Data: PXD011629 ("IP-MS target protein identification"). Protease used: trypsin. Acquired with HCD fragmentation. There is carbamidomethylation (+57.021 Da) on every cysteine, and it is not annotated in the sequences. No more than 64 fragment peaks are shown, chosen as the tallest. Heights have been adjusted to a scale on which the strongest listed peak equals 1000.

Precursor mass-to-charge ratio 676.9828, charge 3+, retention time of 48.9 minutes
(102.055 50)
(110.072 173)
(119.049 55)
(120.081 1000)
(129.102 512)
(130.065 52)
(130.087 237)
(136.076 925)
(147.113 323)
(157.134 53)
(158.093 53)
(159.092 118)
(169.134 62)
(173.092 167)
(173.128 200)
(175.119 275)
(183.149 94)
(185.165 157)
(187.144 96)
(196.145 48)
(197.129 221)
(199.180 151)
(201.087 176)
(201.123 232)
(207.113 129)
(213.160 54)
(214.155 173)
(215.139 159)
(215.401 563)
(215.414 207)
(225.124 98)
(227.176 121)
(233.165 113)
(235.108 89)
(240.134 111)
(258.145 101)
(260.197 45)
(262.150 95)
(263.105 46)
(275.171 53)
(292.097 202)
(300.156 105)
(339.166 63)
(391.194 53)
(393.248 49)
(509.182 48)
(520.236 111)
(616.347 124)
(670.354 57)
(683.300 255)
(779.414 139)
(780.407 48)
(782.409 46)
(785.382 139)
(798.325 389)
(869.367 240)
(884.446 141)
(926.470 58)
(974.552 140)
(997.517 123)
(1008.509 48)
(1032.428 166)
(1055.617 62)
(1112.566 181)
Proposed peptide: KNM[Oxidation]LLYFAYADYEESR
Certainty: firm, 99%
PTMs: oxidation on M3
Chemical formula: C92H133N21O29S
Error: -1.6 ppm
Matched intensity: 38%
Backbone bonds with an ion: 11 of 15
Residues the ladder does not order: K1-L5
Matched peaks:
ion	m/z
y_1	175.119
y_2	262.150
y_3	391.194
y_4	520.236
y_5	683.300
y_6	798.325
y_7	869.367
y_8	1032.428
b_5	616.347
b_6	779.414
b_7	926.470
b_8	997.517
y_1-NH3	158.093
imm. E	102.055
imm. F	120.081
imm. Y	136.076